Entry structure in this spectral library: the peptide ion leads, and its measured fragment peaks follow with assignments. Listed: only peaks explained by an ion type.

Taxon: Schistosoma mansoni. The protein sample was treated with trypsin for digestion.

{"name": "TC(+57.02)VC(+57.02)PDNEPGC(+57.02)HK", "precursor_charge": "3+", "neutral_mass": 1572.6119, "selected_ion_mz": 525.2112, "mz_array": [110.070, 129.102, 130.086, 133.043, 147.113, 213.087, 232.111, 234.091, 260.106, 262.086, 266.161, 284.172, 315.112, 327.129, 361.154, 373.120, 420.138, 444.204, 452.171, 456.174, 470.181, 483.215, 493.189, 501.225, 521.184, 598.276, 709.309, 733.261, 823.355, 824.338, 841.363, 956.388, 1036.422, 1053.441], "intensity_array": [236, 186, 73, 128, 93, 87, 161, 58, 162, 298, 54, 116, 118, 130, 157, 68, 63, 22, 101, 109, 99, 21, 25, 63, 125, 1000, 29, 28, 20, 29, 60, 93, 27, 294], "label": ["immonium H", "y1-H2O", "y1-NH3", "immonium C(cam)", "y1", "internal-PD", "internal-C(+57.02)V-CO", "a2", "internal-C(+57.02)V", "b2", "y2-H2O", "y2", "internal-PGC(+57.02)", "internal-PDN", "b3", "internal-C(+57.02)PD", "internal-C(+57.02)VC(+57.02)", "y3", "internal-PGC(+57.02)H", "internal-PDNE", "y8-NH3(2+)", "y4-H2O", "a4", "y4", "b4", "y5", "y6-H2O", "b6", "y7-H2O", "y7-NH3", "y7", "y8", "y9-NH3", "y9"]}
Match confidence: firm, 99%

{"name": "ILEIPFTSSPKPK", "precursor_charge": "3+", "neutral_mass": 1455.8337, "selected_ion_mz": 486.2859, "mz_array": [102.056, 120.081, 129.103, 130.087, 147.113, 183.150, 185.092, 199.181, 211.144, 215.139, 217.134, 226.155, 227.176, 243.134, 244.166, 245.129, 313.188, 328.167, 346.177, 356.218, 358.214, 451.303, 453.272, 469.313, 494.778, 520.245, 556.347, 643.378, 726.417, 744.426, 873.486, 891.494, 988.545], "intensity_array": [58, 504, 358, 30, 62, 47, 20, 643, 20, 395, 436, 496, 307, 383, 368, 243, 45, 55, 82, 208, 23, 24, 26, 266, 34, 28, 97, 369, 24, 899, 52, 551, 1000], "label": ["immonium E", "immonium F", "y1-H2O", "y1-NH3", "y1", "internal-IP-CO", "internal-SP", "a2", "internal-IP", "internal-LE-CO", "internal-PF-CO", "y2-H2O", "b2", "internal-LE", "y2", "internal-PF", "y6-H2O(2+)", "internal-PFT-H2O", "internal-PFT", "b3", "internal-IPF", "y4-H2O", "internal-LEIP", "y4", "y9(2+)", "internal-PFTSS", "y5", "y6", "y7-H2O", "y7", "y8-H2O", "y8", "b9"]}
Match confidence: firm, 99%